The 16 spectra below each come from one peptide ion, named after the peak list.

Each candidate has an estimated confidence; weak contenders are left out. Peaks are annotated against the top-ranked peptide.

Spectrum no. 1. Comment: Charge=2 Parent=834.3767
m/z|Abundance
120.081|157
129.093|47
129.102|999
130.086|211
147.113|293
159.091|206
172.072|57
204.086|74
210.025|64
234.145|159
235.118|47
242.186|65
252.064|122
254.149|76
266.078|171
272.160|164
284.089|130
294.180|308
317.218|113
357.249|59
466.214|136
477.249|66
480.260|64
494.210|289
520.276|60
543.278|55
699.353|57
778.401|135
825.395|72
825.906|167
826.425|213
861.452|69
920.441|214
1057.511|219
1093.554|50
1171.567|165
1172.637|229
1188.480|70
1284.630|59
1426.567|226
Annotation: {"129.102": "y1-H2O", "294.180": "y2", "147.113": "y1", "1426.567": "y11", "130.086": "y1-NH3", "159.091": "immonium W", "120.081": "immonium F", "1188.480": "b10", "242.186": "b2", "480.260": "y3", "543.278": "b5"}
Peptide call: KLGEDNENC[+57.0215]QWFK [90%]
Molecular formula: C72H106N20O24S; Precursor error: -1.3 ppm; Taxon: Nematostella vectensis

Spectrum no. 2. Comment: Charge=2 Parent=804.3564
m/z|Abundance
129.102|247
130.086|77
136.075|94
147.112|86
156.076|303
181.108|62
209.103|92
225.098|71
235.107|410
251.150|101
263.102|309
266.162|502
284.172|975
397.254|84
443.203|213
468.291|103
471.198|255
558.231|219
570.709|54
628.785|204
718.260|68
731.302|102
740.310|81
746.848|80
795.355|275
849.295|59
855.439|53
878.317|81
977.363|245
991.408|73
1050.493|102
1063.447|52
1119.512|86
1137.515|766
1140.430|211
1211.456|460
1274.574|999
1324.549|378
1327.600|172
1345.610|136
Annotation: {"1274.574": "y10", "284.172": "y2", "1137.515": "y9", "266.162": "y2-H2O", "1211.456": "b10", "235.107": "a2", "1324.549": "b11", "263.102": "b2", "795.355": "prec-H2O^2", "471.198": "b4", "129.102": "y1-H2O", "977.363": "b8", "558.231": "b5", "443.203": "a4", "1140.430": "b9", "628.785": "y10-H2O^2", "1327.600": "y11-H2O", "1345.610": "y11", "468.291": "y4", "731.302": "b12^2", "1050.493": "y8", "251.150": "int(IH)", "136.075": "immonium Y", "209.103": "int(AH)", "147.112": "y1", "1119.512": "y9-H2O", "397.254": "y3", "746.848": "y12^2", "130.086": "y1-NH3", "225.098": "int(HS)", "718.260": "b6", "181.108": "int(AH-CO)", "849.295": "b7", "570.709": "b9^2"}
Peptide call: DFAHSC[+57.0215]MQYAIHK [99%]
Molecular formula: C70H102N20O20S2; Precursor error: -2.4 ppm; Taxon: Nematostella vectensis

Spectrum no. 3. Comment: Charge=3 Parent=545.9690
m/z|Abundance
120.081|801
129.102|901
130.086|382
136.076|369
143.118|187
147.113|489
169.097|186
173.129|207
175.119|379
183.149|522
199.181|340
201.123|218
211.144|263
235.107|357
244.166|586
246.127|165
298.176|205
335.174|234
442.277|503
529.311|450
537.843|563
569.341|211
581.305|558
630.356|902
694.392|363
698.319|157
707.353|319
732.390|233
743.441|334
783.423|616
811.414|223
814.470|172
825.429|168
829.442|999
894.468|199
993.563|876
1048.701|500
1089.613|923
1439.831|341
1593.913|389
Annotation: {"630.356": "y6", "442.277": "y4", "529.311": "y5", "175.119": "y1", "743.441": "y7", "707.353": "b7-H2O", "814.470": "y8"}
Peptide call: QPAMPLSPALTSPLGR [90%]
Molecular formula: C72H122N20O21S; Precursor error: +2.3 ppm

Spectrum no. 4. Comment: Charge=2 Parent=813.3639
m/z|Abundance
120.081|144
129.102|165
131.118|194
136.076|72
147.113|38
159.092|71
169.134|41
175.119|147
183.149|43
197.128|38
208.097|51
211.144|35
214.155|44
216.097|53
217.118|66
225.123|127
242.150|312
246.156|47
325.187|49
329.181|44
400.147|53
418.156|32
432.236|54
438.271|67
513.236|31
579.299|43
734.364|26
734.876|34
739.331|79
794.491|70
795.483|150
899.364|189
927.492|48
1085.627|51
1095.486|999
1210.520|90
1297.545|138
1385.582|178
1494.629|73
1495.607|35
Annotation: {"1095.486": "y8", "242.150": "b2", "899.364": "y6", "175.119": "y1", "120.081": "immonium F", "1297.545": "y10", "225.123": "b2-NH3", "1210.520": "y9", "739.331": "y5", "1494.629": "y12-H2O", "159.092": "immonium W", "432.236": "y3", "216.097": "int(QS)", "246.156": "y2", "214.155": "a2", "329.181": "b3", "579.299": "y4", "169.134": "int(PV-CO)", "197.128": "int(PV)", "1495.607": "y12-NH3", "418.156": "int(QSSD)", "513.236": "b5-H2O"}
Peptide call: IQSSDPVC[+57.0215]C[+57.0215]FWAR [99%]
Molecular formula: C70H104N20O21S2; Precursor error: +0.4 ppm; Taxon: Nematostella vectensis

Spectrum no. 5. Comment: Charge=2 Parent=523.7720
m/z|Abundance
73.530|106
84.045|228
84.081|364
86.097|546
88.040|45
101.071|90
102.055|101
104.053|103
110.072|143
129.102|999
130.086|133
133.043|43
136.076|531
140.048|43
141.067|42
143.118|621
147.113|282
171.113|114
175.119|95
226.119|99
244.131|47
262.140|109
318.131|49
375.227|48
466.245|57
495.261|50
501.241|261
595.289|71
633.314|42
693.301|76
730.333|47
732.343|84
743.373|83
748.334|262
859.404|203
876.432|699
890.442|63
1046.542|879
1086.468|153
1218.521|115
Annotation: {"129.102": "y1-H2O", "1046.542": "prec", "876.432": "y7", "143.118": "a2", "86.097": "immonium L/I", "84.081": "immonium K-NH3", "147.113": "y1", "748.334": "y6", "84.045": "immonium E-H2O", "859.404": "y7-NH3", "130.086": "y1-NH3", "171.113": "b2", "262.140": "y2", "102.055": "immonium E", "495.261": "y8^2", "375.227": "y3", "730.333": "y6-H2O", "244.131": "y2-H2O", "88.040": "immonium D", "633.314": "y5"}
Peptide call: GIKDEELDK [99%]
Molecular formula: C44H75N11O18; Precursor error: +0.3 ppm; Taxon: Nematostella vectensis

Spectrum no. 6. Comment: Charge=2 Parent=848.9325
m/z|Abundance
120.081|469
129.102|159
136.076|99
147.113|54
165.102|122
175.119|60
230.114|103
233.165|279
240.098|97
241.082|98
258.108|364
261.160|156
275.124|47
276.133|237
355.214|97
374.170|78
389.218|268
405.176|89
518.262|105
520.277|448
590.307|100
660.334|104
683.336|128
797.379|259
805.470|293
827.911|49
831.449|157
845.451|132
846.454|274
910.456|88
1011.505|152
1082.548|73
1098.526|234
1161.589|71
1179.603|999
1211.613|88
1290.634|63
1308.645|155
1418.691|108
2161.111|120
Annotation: {"1179.603": "y10", "120.081": "immonium F", "520.277": "y4", "258.108": "int(QE)", "233.165": "a2", "389.218": "b3", "797.379": "y6", "276.133": "int(FQ)", "129.102": "y1-H2O", "261.160": "b2", "1308.645": "y11", "1011.505": "y8", "683.336": "y5", "1418.691": "y12-H2O", "518.262": "b4", "660.334": "int(PATINY)", "230.114": "int(QE-CO)", "590.307": "y10^2", "136.076": "immonium Y", "240.098": "int(QE-H2O)", "405.176": "int(FQE)", "910.456": "y7", "374.170": "int(PFE)", "1082.548": "y9", "1161.589": "y10-H2O", "1290.634": "y11-H2O", "147.113": "y1"}
Peptide call: LFQEPATINYPFEK [99%]
Molecular formula: C81H117N17O23; Precursor error: -0.2 ppm; Taxon: Nematostella vectensis

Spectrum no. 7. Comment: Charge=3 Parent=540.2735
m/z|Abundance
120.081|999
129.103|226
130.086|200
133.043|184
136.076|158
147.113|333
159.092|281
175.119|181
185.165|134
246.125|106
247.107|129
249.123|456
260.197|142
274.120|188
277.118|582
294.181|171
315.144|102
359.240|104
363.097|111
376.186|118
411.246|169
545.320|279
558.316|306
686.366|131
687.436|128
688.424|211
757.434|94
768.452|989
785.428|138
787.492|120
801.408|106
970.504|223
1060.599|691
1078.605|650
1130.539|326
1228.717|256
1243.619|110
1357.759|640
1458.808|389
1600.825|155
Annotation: {"120.081": "immonium F", "768.452": "y6", "277.118": "b2", "249.123": "a2", "1130.539": "y9", "558.316": "y4", "970.504": "y8", "274.120": "int(LC[+57.0215])", "133.043": "immonium C(cam)", "175.119": "y1", "411.246": "y3", "376.186": "b3", "363.097": "int(C[+57.0215]SD)", "1243.619": "y10", "246.125": "int(LC[+57.0215]-CO)"}
Peptide call: FEVLC[+57.0215]SDPLFHVR [99%]
Molecular formula: C74H111N19O20S; Precursor error: +0.8 ppm; Taxon: Nematostella vectensis

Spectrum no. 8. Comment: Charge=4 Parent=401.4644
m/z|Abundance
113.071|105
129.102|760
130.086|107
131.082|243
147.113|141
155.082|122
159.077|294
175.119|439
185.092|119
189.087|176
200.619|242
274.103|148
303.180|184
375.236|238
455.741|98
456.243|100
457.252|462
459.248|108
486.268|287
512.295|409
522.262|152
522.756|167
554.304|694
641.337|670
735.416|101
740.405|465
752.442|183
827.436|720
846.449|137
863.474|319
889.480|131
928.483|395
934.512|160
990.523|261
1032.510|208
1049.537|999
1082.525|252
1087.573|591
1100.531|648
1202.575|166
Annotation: {"1049.537": "b9", "554.304": "y5", "457.252": "y4", "175.119": "y1", "863.474": "b7", "200.619": "y3^2", "1032.510": "b9-NH3", "303.180": "y2", "934.512": "b8", "846.449": "b7-NH3", "459.248": "b8-NH3^2", "735.416": "b6"}
Peptide call: VKEHLQQADPGPQR [98%]
Molecular formula: C68H111N23O22; Precursor error: +0.7 ppm; Taxon: Nematostella vectensis

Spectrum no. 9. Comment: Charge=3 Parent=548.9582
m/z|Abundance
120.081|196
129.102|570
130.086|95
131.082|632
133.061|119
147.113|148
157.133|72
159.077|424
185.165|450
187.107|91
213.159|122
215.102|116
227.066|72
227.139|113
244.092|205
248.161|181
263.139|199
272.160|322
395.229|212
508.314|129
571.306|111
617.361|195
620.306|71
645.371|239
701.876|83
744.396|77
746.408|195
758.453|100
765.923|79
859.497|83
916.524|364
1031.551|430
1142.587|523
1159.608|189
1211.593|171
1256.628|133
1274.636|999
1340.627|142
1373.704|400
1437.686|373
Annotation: {"1274.636": "y11", "131.082": "a2", "129.102": "y1-H2O", "1142.587": "y10-NH3", "185.165": "int(LV-CO)", "1031.551": "y9", "159.077": "b2", "1373.704": "y12", "916.524": "y8", "272.160": "b3", "645.371": "y5", "395.229": "y3", "244.092": "int(DQ)", "120.081": "immonium F", "1159.608": "y10", "248.161": "y2", "147.113": "y1", "1256.628": "y11-H2O", "508.314": "y4", "213.159": "int(LV)", "215.102": "int(VD)", "571.306": "y10-H2O^2", "758.453": "y6", "130.086": "y1-NH3", "187.107": "int(VD-CO)", "859.497": "y7"}
Peptide call: SALVDQDGTLHLFTK [99%]
Molecular formula: C73H117N19O24; Precursor error: +0.5 ppm

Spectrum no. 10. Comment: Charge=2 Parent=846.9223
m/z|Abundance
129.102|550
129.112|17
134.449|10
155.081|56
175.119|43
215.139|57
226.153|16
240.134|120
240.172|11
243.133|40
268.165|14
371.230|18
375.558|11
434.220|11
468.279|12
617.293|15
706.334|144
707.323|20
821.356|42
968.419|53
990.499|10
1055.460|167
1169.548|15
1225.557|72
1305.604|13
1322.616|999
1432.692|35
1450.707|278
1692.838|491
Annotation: {"1322.616": "y12", "1692.838": "prec", "1450.707": "y13", "1055.460": "y9", "706.334": "y6", "1225.557": "y11", "215.139": "a2", "155.081": "int(PG)", "968.419": "y8", "175.119": "y1", "821.356": "y7", "243.133": "b2", "1432.692": "y13-H2O", "371.230": "b3", "129.112": "immonium R", "226.153": "int(KP)", "617.293": "int(PGLSFD)", "268.165": "int(PGL)", "1305.604": "y12-NH3", "468.279": "b4", "434.220": "y3"}
Peptide call: LEKPGLSFDGNTC[+57.0215]VR [99%]
Molecular formula: C72H117N21O24S; Precursor error: -0.0 ppm; Taxon: Nematostella vectensis

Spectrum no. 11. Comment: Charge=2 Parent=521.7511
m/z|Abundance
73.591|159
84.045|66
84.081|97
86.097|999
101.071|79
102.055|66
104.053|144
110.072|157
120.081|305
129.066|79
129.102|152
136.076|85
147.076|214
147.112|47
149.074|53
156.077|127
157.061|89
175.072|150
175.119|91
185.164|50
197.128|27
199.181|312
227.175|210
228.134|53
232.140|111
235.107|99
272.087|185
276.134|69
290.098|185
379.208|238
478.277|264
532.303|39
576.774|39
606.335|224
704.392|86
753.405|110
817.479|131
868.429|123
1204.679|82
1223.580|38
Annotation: {"120.081": "immonium F", "478.277": "y4", "379.208": "y3", "606.335": "y5", "147.076": "a2", "290.098": "b3", "272.087": "b3-H2O", "175.072": "b2", "868.429": "y7", "232.140": "y2", "753.405": "y6", "175.119": "y1", "157.061": "b2-H2O", "101.071": "immonium Q", "84.045": "immonium Q-NH3"}
Peptide call: SSDFQVFGR [99%]
Molecular formula: C46H67N13O15; Precursor error: -0.3 ppm; Taxon: Nematostella vectensis

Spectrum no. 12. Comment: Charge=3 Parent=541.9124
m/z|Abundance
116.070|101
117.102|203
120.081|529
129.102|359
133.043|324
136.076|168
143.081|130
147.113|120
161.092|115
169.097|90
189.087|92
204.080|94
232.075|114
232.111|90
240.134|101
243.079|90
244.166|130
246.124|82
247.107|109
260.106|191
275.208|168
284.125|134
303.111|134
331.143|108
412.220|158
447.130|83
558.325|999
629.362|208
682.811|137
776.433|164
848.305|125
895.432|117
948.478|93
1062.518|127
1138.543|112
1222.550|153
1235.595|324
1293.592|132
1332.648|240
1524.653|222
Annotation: {"558.325": "y5", "120.081": "immonium F", "129.102": "y1-H2O", "133.043": "immonium C(cam)", "1524.653": "y14", "629.362": "y6", "260.106": "b2", "275.208": "y2", "776.433": "y7", "412.220": "int(PGEK)", "1222.550": "y11", "682.811": "y13^2", "284.125": "int(PGE)", "303.111": "int(C[+57.0215]AA)", "1293.592": "y12", "143.081": "int(AA)", "1062.518": "y10", "848.305": "b8", "147.113": "y1", "232.075": "int(C[+57.0215]A)", "331.143": "b3", "204.080": "int(C[+57.0215]A-CO)", "948.478": "y9", "232.111": "a2", "169.097": "int(AP)", "447.130": "int(C[+57.0215]NGD)"}
Peptide call: VC[+57.0215]AAC[+57.0215]NGDFAPGEKK [99%]
Molecular formula: C67H106N20O23S2; Precursor error: -1.7 ppm

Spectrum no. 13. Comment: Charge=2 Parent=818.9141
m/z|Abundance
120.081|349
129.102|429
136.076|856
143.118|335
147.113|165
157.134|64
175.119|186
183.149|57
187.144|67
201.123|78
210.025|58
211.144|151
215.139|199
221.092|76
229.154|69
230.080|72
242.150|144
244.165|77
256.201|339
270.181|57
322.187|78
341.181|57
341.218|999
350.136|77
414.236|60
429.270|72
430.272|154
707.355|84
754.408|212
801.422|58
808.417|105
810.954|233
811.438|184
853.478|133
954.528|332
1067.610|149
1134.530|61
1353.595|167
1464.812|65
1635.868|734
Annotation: {"341.218": "y3", "136.076": "immonium Y", "129.102": "y1-H2O", "954.528": "y9", "754.408": "y7", "147.113": "y1", "1067.610": "y10", "853.478": "y8", "350.136": "int(YGE)", "244.165": "y2", "221.092": "b2"}
Peptide call: YGYGELTVGDQLPPK [99%]
Molecular formula: C75H113N17O24; Precursor error: -0.5 ppm; Taxon: Nematostella vectensis

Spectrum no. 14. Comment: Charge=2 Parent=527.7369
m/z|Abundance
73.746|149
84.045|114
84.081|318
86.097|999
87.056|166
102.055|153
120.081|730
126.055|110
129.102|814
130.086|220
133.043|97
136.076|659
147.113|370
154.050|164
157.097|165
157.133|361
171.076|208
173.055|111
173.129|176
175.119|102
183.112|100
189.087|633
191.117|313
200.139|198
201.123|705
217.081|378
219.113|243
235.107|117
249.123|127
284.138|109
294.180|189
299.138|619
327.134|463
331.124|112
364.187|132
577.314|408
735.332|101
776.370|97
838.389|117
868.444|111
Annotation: {"129.102": "y1-H2O", "120.081": "immonium F", "189.087": "a2", "577.314": "y4", "217.081": "b2", "147.113": "y1", "84.081": "immonium K-NH3", "130.086": "y1-NH3", "294.180": "y2", "87.056": "immonium N", "102.055": "immonium E", "838.389": "y6", "84.045": "immonium E-H2O", "331.124": "b3"}
Peptide call: SENM[+15.9949]PWFK [99%]
Molecular formula: C48H67N11O14S; Precursor error: +0.3 ppm

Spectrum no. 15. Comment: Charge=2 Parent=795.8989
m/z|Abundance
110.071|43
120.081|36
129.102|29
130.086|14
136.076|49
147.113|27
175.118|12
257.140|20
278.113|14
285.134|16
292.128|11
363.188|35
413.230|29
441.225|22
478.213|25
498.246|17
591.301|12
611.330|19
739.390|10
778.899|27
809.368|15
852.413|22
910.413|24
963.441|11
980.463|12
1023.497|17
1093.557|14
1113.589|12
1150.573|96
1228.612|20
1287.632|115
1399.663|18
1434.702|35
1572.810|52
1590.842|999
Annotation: {"1287.632": "y11", "1150.573": "y10", "110.071": "immonium H", "120.081": "immonium F", "363.188": "y3", "1434.702": "y12", "129.102": "a2", "413.230": "a4", "147.113": "y1", "478.213": "y4", "852.413": "y7", "441.225": "b4", "1228.612": "b11", "611.330": "b6", "498.246": "b5", "130.086": "y1-NH3", "1093.557": "y9", "980.463": "y8", "591.301": "y5", "1113.589": "b10", "963.441": "y8-NH3", "739.390": "b7"}
Peptide call: GVFHGIQNFLDSEK [99%]
Molecular formula: C72H107N19O22; Precursor error: -0.4 ppm; Taxon: Nematostella vectensis

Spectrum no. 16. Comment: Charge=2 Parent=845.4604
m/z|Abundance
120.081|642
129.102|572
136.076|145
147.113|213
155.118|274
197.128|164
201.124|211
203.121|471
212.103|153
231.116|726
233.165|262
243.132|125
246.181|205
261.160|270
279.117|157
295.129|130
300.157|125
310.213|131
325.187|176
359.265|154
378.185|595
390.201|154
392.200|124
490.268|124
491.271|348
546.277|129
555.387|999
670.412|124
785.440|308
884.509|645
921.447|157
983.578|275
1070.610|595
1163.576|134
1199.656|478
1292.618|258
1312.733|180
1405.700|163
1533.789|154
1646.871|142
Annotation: {"555.387": "y5", "231.116": "b2", "884.509": "y8", "120.081": "immonium F", "378.185": "b3", "1070.610": "y10", "129.102": "y1-H2O", "1199.656": "y11", "203.121": "a2", "491.271": "b4", "785.440": "y7", "983.578": "y9", "261.160": "int(FL)", "233.165": "int(FL-CO)", "147.113": "y1", "246.181": "y2", "1312.733": "y12", "197.128": "int(PV)", "279.117": "int(MF)", "390.201": "int(FLE)", "359.265": "y3", "310.213": "int(PVI)", "243.132": "int(LE)", "670.412": "y6", "392.200": "int(MFL)"}
Peptide call: VMFLESVVDDPVIVK [99%]
Molecular formula: C78H128N16O23S; Precursor error: +0.2 ppm; Taxon: Nematostella vectensis

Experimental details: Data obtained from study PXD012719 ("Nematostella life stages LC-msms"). The sample was taken from Nematostella vectensis. The sample was digested using trypsin. The data come from Q Exactive. Fragment m/z values are singly charged equivalents where a charge could be assigned, and as recorded otherwise.